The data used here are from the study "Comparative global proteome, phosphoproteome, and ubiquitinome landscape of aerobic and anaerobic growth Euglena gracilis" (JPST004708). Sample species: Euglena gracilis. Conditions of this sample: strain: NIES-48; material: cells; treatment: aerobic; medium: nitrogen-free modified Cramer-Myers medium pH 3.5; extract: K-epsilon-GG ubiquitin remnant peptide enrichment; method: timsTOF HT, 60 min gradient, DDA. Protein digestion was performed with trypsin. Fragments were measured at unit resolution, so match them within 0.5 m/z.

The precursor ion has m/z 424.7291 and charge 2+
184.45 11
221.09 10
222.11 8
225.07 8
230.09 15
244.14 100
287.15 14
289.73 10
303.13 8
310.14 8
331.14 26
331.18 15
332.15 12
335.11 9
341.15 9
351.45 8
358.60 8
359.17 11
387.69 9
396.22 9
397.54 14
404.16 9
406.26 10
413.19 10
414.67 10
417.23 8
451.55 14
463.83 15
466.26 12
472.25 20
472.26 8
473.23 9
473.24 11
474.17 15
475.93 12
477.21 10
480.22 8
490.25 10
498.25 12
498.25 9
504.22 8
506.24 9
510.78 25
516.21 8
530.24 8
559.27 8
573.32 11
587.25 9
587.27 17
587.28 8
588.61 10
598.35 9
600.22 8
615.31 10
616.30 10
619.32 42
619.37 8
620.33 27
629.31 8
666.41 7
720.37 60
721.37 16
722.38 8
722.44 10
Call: GATFLDPK
Reliability: 0.99
Modifications: none
Molecular formula: C39H61N9O12
Calculated monoisotopic mass: 847.4440 Da
Mass error: -0.4 ppm
Backbone bonds with an ion: 6 of 7
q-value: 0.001
Peaks accounted for: 230.09 b3, 244.14 y2, 310.14 y5++, 341.15 y3-H2O, 359.17 y3, 396.22 y7++, 472.26 y4, 490.25 b5, 587.27 b6-H2O, 619.32 y5, 720.37 y6, 721.37 y6 13C